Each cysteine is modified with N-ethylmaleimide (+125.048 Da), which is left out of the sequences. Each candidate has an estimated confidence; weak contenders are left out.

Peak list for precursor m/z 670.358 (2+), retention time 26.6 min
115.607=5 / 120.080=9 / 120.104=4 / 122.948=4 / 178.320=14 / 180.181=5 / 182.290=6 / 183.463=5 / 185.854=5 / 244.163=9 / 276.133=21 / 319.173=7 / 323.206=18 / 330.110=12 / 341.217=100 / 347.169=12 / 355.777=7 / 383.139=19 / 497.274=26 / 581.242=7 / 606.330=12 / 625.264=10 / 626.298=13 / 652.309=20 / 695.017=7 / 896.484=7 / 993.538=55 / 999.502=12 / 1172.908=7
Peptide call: GAFAPSSGRPAPPK
ID confidence: 0.90
Calculated mass: 1338.7044 Da
Cleavages seen: 6 of 13
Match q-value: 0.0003
Protein match: C3H1-type domain-containing protein (FGENESH: predicted gene_18.63, A0A0K3CW26)
Organism: Rhodotorula toruloides
Observed mass: 1338.701 Da
Residues the ladder does not order: G1-A2, S6-A11, P13-K14
Peaks accounted for: y_2 +PK = 244.163 | y_3 +P = 341.217 | y_9 = 896.484 | y_10 +P = 993.538 | y_10^2 = 497.274 | y_12^2 +FA = 606.330 | b_3 +GAF = 276.133 | b_4 +A = 347.169 | b_11 = 999.502 | y_3-H2O = 323.206 | a_4 = 319.173 | immonium F = 120.080

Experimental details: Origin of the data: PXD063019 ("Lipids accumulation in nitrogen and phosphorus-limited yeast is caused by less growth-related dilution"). Organisms in this study: Yarrowia lipolytica and Rhodotorula toruloides. Sample conditions: strain: IFO0880; material: cells; method: label-free data-dependent acquisition, Orbitrap Fusion Lumos. The proteins underwent trypsin digestion. Fragmented using HCD.